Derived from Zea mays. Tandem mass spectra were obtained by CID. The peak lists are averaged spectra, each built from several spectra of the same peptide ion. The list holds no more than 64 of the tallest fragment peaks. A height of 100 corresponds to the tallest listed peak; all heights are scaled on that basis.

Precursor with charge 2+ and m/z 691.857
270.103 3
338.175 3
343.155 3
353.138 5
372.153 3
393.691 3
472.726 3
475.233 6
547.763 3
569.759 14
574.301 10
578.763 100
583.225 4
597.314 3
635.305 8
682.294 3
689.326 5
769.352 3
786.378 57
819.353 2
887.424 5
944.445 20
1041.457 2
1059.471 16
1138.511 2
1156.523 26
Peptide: LLPDGTPDVHYR (0.99)
PTMs: none | Stretches of unproven order: Y11-R12
Fragment ions: 578.763 -> y10^2; 786.378 -> y6; 1156.523 -> y10; 944.445 -> y8; 1059.471 -> y9; 569.759 -> y10-18^2; 574.301 -> y4; 635.305 -> y11^2; 475.233 -> y3; 887.424 -> y7; 689.326 -> y5; 583.225 -> int PDGTPD; 472.726 -> y8^2; 270.103 -> int PDG; 338.175 -> y2; 769.352 -> y6-17; 597.314 -> b6; 393.691 -> y6^2; 1041.457 -> y9-18; 1138.511 -> y10-18